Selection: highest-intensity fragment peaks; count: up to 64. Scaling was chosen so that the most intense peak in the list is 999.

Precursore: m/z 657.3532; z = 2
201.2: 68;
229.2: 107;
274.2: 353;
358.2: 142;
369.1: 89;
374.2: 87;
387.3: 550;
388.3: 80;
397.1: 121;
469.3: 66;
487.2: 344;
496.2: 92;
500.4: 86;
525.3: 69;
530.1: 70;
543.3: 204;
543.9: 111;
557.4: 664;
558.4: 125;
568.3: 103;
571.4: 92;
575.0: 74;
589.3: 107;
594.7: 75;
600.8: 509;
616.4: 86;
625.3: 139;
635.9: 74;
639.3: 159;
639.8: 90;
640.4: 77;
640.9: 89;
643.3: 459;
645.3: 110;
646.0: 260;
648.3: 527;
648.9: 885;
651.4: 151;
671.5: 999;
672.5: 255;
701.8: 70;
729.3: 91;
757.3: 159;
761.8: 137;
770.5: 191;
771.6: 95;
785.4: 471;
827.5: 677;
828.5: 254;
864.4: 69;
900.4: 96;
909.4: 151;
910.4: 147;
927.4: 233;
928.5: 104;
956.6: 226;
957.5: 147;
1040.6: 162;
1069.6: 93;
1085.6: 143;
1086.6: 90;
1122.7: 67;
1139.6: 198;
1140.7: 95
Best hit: LDEEGVNGLLVR
Match confidence: 99%
Modifications: none
Formula: C56H96N16O20
Calculated monoisotopic mass: 1312.6987 Da
Precursor mass error: -5.2 ppm
Backbone bonds with an ion: 11 of 11
Protein match: Protein kinase domain-containing protein (AB1Y20_018408, A0AB34JNB5)
Residues: 370-381
Stretches of unproven order: none
Matched peaks: 274.2 (y2+) | 387.3 (y3+) | 500.4 (y4+) | 557.4 (y5+) | 671.5 (y6+) | 770.5 (y7+) | 827.5 (y8+) | 956.6 (y9+) | 1085.6 (y10+) | 543.3 (y10++) | 600.8 (y11++) | 229.2 (b2+) | 358.2 (b3+) | 487.2 (b4+) | 643.3 (b6+) | 757.3 (b7+) | 927.4 (b9+) | 1040.6 (b10+) | 1139.6 (b11+) | 469.3 (b4-H2O+) | 625.3 (b6-H2O+) | 909.4 (b9-H2O+) | 1122.7 (b11-NH3+) | 201.2 (a2+) | 729.3 (a7+) | 648.3 (p-H2O++) | 388.3 (y3+ isotope) | 558.4 (y5+ isotope) | 672.5 (y6+ isotope) | 771.6 (y7+ isotope) | 828.5 (y8+ isotope) | 928.5 (b9+ isotope) | 957.5 (y9+ isotope) | 1086.6 (y10+ isotope) | 1140.7 (b11+ isotope)

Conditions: The sample analysed here came from Prymnesium parvum. The sample: strain: 12B1; material: lyophilized cell pellet; extract: tryptic peptides (urea/SDS lysate). Digestion was done with trypsin. Recorded with CID fragmentation (instrument: Orbitrap Fusion). Fragment masses are of low resolution, good to about 0.5 m/z.